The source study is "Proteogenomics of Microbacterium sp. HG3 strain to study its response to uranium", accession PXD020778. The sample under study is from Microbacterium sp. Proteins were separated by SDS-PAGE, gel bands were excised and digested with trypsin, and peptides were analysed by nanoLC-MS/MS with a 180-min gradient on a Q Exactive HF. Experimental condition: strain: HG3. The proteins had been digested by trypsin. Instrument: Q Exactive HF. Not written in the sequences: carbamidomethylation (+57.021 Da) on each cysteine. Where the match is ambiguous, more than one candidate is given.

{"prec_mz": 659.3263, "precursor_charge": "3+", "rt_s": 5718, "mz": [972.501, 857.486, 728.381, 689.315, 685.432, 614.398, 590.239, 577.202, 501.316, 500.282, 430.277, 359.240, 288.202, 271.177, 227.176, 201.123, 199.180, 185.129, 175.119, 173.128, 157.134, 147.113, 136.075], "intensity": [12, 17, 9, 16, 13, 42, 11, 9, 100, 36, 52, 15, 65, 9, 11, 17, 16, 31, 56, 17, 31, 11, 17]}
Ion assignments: 157.134 is AL-CO internal, 175.119 is y1, 185.129 is AL internal, 271.177 is y2-NH3, 288.202 is y2, 359.240 is y3, 430.277 is y4, 501.316 is y5, 590.239 is b7, 614.398 is y6, 685.432 is y7, 689.315 is b8, 857.486 is y9, 972.501 is y10
Best hit: MGMAAGAVSDLDGDALAAALR - 99%
Molecular formula: C81H138N24O29S2; Theoretical neutral mass: 1974.9503 Da; Backbone bonds with an ion: 11 of 20; Measured neutral mass: 1974.957 Da